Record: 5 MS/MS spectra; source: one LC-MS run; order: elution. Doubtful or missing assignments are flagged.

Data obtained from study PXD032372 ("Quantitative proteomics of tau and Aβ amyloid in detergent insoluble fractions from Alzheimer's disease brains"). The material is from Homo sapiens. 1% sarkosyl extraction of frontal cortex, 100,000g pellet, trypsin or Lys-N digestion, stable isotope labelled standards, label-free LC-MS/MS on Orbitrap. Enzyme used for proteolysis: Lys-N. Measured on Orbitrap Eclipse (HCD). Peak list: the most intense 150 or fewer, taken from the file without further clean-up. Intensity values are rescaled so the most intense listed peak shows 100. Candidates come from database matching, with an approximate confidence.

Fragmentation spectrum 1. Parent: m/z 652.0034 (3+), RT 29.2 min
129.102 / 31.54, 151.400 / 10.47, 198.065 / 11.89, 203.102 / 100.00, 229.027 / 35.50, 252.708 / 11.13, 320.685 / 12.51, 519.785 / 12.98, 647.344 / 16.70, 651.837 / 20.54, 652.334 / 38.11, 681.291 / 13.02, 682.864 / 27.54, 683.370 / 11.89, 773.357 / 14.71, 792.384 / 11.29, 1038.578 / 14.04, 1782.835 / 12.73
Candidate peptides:
1. KELRNQTPAPSAAQTSAPS [90%]
Fragment ions: y2 +PS 203.102, y16(2+) 792.384, b9(2+) 519.785, b12(2+) +PSA 647.344, b13(2+) +A 682.864, b13(2+) 13C 683.370

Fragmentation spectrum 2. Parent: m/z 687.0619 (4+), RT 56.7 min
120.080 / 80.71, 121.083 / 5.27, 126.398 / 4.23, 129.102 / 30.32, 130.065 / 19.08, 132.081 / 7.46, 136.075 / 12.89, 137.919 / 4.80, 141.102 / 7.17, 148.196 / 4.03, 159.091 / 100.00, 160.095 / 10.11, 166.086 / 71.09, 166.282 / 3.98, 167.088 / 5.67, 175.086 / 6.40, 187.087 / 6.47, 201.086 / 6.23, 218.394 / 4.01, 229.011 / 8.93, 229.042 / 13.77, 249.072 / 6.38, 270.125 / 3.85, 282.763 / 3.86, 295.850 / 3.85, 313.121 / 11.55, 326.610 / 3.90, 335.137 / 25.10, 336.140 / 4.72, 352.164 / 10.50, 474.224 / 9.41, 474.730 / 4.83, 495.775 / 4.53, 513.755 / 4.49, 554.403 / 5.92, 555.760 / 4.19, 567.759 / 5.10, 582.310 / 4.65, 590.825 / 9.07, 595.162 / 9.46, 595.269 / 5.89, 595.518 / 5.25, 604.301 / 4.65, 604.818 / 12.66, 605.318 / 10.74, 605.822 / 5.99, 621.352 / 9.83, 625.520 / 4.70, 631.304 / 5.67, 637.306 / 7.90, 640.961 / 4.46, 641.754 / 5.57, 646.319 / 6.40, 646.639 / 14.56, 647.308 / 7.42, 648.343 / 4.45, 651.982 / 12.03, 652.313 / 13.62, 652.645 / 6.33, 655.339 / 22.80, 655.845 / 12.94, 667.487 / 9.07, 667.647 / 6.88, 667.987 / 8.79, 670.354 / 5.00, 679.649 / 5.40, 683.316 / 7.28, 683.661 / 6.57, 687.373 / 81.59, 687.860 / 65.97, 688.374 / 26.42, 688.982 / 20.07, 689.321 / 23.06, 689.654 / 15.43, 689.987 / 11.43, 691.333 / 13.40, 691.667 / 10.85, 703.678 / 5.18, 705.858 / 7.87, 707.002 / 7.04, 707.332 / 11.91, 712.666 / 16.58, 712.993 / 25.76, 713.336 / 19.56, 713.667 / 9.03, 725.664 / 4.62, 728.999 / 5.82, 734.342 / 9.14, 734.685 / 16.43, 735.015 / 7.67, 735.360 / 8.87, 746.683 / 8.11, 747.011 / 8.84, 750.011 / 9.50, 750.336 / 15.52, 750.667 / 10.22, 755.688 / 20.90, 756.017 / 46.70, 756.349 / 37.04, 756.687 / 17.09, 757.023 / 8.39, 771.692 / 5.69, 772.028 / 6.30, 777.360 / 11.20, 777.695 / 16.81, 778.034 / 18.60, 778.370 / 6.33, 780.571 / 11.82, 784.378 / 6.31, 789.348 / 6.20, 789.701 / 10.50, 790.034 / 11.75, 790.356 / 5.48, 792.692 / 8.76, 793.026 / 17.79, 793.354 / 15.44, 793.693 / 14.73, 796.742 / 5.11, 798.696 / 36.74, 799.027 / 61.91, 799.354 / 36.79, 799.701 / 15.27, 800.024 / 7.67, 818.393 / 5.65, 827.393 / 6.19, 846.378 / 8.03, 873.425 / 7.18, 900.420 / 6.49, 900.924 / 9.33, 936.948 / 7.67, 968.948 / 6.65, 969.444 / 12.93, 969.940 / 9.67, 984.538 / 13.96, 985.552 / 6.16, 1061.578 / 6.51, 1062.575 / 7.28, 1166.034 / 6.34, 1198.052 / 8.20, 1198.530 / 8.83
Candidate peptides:
1. KEIRSQLESHSDQNM(+15.99)HQAEEWF [99%]
Fragment ions: y1 +F 166.086, y2 +W 352.164, b8 984.538, b10(2+) +SH 604.818, b11(2+) +S 648.343, b12(2+) +D 705.858, b15(2+) +QNM(+15.99) 900.420, b16(2+) +H 968.948, b17(3+) +Q 688.982, b18(3+) +A 712.666, b19(3+) +E 755.688, b20(3+) +E 798.696, b14-NH3(2+) 818.393, immonium F 120.080, immonium W 159.091, immonium F 13C 121.083, immonium W 13C 160.095, y1 13C 167.088, b10(2+) 13C 605.318, b10(2+) 13C2 605.822, b17(3+) 13C 689.321, b17(3+) 13C2 689.654, b17(3+) 13C3 689.987, b19(3+) 13C 756.017, b19(3+) 13C2 756.349, b19(3+) 13C3 756.687, b20(3+) 13C 799.027, b20(3+) 13C2 799.354, b15(2+) 13C 900.924, b16(2+) 13C 969.444, b16(2+) 13C2 969.940
Apparently also in the isolation window: KKALLLLC(+57.02)GEDD, charge 2, m/z 687.87; its peaks: y2 249.072, b5 554.403, y5 595.162, b6 667.487, b7 780.571

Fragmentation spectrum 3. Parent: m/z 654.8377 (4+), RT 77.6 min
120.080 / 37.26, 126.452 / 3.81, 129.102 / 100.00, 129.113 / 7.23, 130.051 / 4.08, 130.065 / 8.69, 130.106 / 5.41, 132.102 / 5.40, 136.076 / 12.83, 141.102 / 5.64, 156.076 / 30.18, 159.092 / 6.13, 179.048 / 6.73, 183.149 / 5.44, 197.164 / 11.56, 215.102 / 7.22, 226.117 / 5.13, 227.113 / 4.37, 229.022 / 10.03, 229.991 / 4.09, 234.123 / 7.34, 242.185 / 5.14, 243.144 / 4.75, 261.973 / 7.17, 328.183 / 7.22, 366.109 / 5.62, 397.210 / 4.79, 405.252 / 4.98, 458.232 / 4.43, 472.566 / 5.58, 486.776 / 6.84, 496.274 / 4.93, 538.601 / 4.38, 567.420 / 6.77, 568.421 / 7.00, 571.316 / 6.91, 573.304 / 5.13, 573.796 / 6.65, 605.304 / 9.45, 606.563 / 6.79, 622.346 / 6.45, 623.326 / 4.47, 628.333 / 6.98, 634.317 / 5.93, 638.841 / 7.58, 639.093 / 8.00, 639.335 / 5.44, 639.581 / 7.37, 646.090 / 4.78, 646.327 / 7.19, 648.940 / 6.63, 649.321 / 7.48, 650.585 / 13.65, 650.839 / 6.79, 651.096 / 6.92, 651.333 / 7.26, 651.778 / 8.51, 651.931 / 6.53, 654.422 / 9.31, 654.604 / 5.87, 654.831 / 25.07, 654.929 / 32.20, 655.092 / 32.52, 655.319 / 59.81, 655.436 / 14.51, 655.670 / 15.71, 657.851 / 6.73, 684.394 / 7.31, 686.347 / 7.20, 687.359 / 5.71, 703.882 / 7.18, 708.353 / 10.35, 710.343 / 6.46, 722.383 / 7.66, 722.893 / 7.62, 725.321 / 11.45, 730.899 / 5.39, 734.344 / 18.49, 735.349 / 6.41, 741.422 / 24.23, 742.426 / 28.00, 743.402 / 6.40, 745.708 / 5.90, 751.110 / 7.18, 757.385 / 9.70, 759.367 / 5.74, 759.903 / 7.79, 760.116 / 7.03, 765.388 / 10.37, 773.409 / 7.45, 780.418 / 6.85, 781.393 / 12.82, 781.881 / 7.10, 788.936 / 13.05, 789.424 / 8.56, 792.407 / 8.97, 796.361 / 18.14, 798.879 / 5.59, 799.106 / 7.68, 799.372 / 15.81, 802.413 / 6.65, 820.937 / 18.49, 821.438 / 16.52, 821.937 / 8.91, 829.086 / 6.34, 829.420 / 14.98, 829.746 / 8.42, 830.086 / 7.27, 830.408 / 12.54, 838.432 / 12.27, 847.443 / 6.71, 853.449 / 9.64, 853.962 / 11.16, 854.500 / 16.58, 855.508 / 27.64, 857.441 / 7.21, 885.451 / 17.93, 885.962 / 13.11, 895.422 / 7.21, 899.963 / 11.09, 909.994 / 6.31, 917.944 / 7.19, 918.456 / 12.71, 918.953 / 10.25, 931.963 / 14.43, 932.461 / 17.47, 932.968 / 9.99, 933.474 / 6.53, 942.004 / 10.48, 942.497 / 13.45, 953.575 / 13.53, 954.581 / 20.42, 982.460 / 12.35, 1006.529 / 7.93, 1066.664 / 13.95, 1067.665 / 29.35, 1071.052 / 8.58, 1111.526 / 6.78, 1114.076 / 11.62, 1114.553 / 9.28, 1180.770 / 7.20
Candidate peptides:
1. KNFSGAELEGLVRAAQSTAM(+15.99)NRHI [90%]
Fragment ions: y1 +I 132.102, y5 686.347, y6 +A 757.385, y15(2+) 820.937, y16(2+) +E 885.451, y17(2+) +L 942.004, y17(3+) 628.333, y18(2+) +E 1006.529, y21(2+) +SGA 1114.076, b2 +KN 243.144, b6 605.304, b7 +E 734.344, b8 +L 847.443, b11(2+) +EGL 573.796, b12(2+) +V 623.326, b23(3+) 829.086, y5-CH4SO 622.346, y15-CH4SO(2+) 788.936, b2-NH3 226.117, b8-H2O 829.420, b8-NH3 830.408, p-CH4SO(4+) 638.841, p-NH3(4+) 650.585, immonium F 120.080, immonium R 129.113, p-CH4SO(4+) 13C 639.093, p-NH3(4+) 13C 650.839, p-NH3(4+) 13C2 651.096, b7 13C 735.349, y15(2+) 13C 821.438, y15(2+) 13C2 821.937, y17(2+) 13C 942.497

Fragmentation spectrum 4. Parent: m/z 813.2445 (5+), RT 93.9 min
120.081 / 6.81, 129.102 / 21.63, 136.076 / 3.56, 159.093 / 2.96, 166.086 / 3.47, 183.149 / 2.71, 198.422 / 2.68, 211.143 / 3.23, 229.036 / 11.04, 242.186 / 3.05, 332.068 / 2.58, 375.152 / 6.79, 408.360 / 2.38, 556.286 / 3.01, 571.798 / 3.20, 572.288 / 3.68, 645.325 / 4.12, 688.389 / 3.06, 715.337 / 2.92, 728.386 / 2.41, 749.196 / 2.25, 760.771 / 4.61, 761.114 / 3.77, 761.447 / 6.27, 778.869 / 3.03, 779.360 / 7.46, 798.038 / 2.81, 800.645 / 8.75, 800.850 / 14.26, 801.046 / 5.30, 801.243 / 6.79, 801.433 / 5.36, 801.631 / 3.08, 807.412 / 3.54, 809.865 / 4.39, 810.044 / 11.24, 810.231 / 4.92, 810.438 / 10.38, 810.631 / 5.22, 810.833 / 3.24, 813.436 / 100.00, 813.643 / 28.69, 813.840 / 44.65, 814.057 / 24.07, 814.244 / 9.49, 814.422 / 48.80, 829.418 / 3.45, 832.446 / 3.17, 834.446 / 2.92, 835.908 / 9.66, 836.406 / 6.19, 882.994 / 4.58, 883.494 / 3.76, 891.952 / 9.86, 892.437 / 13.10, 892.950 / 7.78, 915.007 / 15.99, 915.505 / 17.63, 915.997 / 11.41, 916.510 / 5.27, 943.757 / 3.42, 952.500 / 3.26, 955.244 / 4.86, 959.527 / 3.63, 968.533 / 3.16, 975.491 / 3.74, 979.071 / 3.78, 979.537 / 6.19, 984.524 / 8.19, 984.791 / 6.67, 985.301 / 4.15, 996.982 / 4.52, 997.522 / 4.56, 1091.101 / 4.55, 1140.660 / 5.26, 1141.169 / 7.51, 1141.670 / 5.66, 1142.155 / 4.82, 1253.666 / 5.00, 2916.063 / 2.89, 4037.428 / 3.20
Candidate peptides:
1. KTNFFGTRDVC(+57.02)TELLPLIKPQGRVVNVSSIM(+15.99)SVRAL [60%]
Fragment ions: y9 979.537, y17(2+) 915.007, y18(2+) +K 979.071, y21(2+) +PLI 1140.660, y21(3+) 760.771, b8 952.500, b13(2+) 778.869, b15(2+) +LL 891.952, b7-NH3 779.360, immonium F 120.081, y17(2+) 13C 915.505, y21(2+) 13C 1141.169, y21(2+) 13C2 1141.670

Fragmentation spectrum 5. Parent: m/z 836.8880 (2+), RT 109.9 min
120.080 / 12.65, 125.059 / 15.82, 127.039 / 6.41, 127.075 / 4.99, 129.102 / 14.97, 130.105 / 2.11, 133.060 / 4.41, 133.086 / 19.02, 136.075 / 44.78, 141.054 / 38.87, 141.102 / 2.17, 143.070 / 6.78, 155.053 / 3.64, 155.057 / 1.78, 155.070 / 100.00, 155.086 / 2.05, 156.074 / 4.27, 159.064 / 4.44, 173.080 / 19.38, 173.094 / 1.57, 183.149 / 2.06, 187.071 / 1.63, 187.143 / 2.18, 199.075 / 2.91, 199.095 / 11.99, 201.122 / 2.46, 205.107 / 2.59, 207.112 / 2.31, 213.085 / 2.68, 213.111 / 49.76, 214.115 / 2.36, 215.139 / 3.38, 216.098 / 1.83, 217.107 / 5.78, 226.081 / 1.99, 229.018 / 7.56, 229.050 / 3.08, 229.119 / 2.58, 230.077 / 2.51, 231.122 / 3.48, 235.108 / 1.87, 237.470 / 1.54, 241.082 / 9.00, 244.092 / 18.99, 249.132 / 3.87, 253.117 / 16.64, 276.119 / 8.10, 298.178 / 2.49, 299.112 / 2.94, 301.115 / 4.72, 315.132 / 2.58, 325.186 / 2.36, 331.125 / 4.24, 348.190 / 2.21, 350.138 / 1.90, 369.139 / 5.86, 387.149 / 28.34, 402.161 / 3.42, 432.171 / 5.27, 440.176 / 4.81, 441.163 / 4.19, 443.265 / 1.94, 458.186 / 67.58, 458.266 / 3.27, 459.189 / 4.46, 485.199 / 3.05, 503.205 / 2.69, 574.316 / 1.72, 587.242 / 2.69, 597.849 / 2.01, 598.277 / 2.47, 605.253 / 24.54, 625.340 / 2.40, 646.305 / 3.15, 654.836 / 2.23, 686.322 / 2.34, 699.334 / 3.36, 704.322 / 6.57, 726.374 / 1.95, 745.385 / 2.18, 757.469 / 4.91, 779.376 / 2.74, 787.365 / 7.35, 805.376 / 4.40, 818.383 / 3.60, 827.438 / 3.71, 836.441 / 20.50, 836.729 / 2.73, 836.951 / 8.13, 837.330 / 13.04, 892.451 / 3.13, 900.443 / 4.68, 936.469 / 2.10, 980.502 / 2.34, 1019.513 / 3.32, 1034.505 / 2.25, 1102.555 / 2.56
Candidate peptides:
1. (+42.01)-TDQAFVTLTTNDAYA [99%]
Fragment ions: y2 +YA 253.117, b3 +(+42.01)-TDQ 387.149, b4 +A 458.186, b5 +F 605.253, b6 +V 704.322, b7 +T 805.376, y2-H2O 235.108, b2-H2O 241.082, b3-H2O 369.139, b4-H2O 440.176, b4-NH3 441.163, b5-H2O 587.242, b7-H2O 787.365, b8-H2O 900.443, int. NDA 301.115, int. TND 331.125, int. FVT 348.190, int. TNDA 402.161, int. TTND 432.171, immonium F 120.080, immonium Y 136.075, b4 13C 459.189